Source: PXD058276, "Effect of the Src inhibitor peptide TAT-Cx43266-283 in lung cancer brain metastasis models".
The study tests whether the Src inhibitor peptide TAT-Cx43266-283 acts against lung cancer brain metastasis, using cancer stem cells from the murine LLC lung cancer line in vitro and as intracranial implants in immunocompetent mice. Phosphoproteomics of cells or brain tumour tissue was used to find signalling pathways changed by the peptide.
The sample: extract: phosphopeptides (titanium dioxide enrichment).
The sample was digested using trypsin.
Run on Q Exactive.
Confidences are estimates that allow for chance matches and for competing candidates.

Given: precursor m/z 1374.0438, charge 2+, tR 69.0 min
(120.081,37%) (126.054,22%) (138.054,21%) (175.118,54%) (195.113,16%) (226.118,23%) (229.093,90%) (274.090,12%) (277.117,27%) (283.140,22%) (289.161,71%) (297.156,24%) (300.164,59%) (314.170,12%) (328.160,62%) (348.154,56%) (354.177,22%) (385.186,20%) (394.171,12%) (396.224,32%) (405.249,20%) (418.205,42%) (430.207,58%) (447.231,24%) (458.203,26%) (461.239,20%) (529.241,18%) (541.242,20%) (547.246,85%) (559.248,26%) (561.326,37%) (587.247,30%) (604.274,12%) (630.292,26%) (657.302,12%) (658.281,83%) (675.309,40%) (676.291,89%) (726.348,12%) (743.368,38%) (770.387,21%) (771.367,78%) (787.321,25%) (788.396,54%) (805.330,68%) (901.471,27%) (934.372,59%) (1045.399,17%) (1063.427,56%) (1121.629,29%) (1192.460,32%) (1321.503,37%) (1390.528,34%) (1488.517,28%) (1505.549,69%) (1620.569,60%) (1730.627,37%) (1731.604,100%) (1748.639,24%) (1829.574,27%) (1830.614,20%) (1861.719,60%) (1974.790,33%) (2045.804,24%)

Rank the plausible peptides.
1) GGNVFEALIQDDS[Phospho]EEEEEEEENR, 0.99

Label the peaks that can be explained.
[(120.081, "F immonium"), (175.118, "y1"), (229.093, "b3"), (277.117, "internal FE"), (289.161, "y2"), (300.164, "a4"), (314.170, "internal EAL"), (328.160, "b4"), (348.154, "internal FEA"), (418.205, "y3"), (458.203, "b5-NH3"), (461.239, "internal FEAL"), (529.241, "y4-H2O"), (547.246, "y4"), (587.247, "b6-NH3"), (604.274, "b6"), (657.302, "b7-H2O"), (658.281, "b7-NH3"), (675.309, "b7"), (676.291, "y5"), (770.387, "b8-H2O"), (771.367, "b8-NH3"), (787.321, "y6-H2O"), (788.396, "b8"), (805.330, "y6"), (901.471, "b9"), (934.372, "y7"), (1045.399, "y8-H2O"), (1063.427, "y8"), (1192.460, "y9"), (1321.503, "y10"), (1390.528, "y11-H3PO4"), (1488.517, "y11"), (1505.549, "y12-H3PO4"), (1620.569, "y13-H3PO4"), (1748.639, "y14-H3PO4"), (1829.574, "y14-NH3"), (1861.719, "y15-H3PO4"), (1974.790, "y16-H3PO4")]